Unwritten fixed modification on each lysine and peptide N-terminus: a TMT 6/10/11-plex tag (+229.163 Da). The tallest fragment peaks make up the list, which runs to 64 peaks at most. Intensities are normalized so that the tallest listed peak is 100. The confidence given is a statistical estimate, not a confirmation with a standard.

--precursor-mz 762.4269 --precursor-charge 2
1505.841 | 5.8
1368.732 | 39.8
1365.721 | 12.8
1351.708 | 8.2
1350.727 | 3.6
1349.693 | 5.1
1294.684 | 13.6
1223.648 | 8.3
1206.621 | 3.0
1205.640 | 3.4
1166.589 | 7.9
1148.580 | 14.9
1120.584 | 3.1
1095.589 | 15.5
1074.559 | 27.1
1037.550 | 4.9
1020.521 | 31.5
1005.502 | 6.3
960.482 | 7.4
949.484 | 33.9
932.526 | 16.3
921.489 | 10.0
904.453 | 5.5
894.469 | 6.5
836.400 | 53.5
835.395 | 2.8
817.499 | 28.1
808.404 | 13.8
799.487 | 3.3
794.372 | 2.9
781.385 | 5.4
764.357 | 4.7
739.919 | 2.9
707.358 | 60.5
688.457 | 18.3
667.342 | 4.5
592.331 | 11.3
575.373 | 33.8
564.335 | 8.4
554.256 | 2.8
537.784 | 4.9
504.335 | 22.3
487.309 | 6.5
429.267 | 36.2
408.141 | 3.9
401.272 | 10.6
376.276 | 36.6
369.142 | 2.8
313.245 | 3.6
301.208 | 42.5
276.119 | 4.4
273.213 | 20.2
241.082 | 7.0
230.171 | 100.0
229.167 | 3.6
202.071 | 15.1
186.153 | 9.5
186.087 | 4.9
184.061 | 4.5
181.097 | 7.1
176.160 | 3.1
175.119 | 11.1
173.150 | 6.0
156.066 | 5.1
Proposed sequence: AQYDELAQK 0.99
Elemental formula: C62[13C]8H112N14[15N]2O21
Calculated mass: 1522.8397 Da
Precursor error: -0.3 ppm
Precursor neutral mass: 1522.839 Da
Order not shown by the fragments: none
Ions assigned:
230.17	intact tag
273.21	a1
301.21	b1
376.28	y1
401.27	a2
408.14	internal YDE
429.27	b2
487.31	y2-NH3
504.34	y2
564.34	a3
575.37	y3
592.33	b3
688.46	y4
707.36	b4
799.49	y5-H2O
808.40	a5
817.50	y5
836.40	b5
921.49	a6
932.53	y6
949.48	b6
1020.52	b7
1095.59	y7
1120.58	a8
1148.58	b8
1205.64	y8-H2O
1206.62	y8-NH3
1223.65	y8

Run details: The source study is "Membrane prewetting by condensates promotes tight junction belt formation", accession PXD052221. The sample analysed here came from Canis lupus familiaris. Conditions of this sample: strain: MDCK-II. Proteolysis: trypsin. Measurements were performed with Orbitrap Fusion Lumos as the instrument.